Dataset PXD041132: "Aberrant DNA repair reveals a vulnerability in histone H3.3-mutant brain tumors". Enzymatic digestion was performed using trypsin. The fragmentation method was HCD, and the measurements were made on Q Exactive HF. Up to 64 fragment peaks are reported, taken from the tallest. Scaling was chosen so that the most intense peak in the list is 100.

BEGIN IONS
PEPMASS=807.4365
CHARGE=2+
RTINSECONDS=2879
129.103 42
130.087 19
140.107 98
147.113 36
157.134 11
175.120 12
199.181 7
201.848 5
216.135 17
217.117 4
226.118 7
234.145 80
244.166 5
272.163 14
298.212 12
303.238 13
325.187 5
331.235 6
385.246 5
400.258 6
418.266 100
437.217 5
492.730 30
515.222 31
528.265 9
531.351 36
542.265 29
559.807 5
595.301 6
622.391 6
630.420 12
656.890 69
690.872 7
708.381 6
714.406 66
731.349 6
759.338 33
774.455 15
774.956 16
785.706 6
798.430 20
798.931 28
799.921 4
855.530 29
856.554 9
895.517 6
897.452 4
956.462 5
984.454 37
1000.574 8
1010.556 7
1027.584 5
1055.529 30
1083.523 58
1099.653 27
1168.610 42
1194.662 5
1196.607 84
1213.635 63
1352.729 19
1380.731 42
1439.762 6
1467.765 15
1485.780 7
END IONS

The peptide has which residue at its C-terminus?
Lysine, written K.

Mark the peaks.
* 147.11 = y1+
* 234.15 = y2+
* 418.27 = y3+
* 531.35 = y4+
* 630.42 = y5+
* 855.53 = y7+
* 1099.65 = y9+
* 656.89 = y11++
* 714.41 = y12++
* 515.22 = b5+
* 759.34 = b7+
* 984.45 = b9+
* 492.73 = b9++
* 1083.52 = b10+
* 542.27 = b10++
* 1196.61 = b11+
* 1380.73 = b12+
* 690.87 = b12++
* 1467.77 = b13+
* 129.10 = y1-H2O+
* 130.09 = y1-NH3+
* 216.14 = y2-H2O+
* 217.12 = y2-NH3+
* 400.26 = y3-H2O+
* 731.35 = a7+
* 956.46 = a9+
* 1055.53 = a10+
* 1168.61 = a11+
* 1352.73 = a12+
* 1439.76 = a13+
* 798.43 = parent-H2O++
* 798.93 = parent-NH3++
* 226.12 = PQ internal
* 244.17 = K(+56.03)S-CO internal
* 272.16 = K(+56.03)S internal
* 298.21 = IK(+56.03) internal
* 325.19 = PQV internal
* 385.25 = IK(+56.03)S internal
* 622.39 = PQVIK(+56.03) internal

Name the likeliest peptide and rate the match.
ADDGRPFPQVIK(+56.03)SK - fairly confident

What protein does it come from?
Fructose-bisphosphate aldolase A (ALDOA, P04075), residues 88 to 101.

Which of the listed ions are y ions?
y1, y2, y3, y4, y5, y7, y9, y11 and y12.

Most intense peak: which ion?
m/z 418.266 corresponds to y3+, i.e. the last 3 residues (KSK), charge 1+.

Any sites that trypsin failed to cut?
None were missed.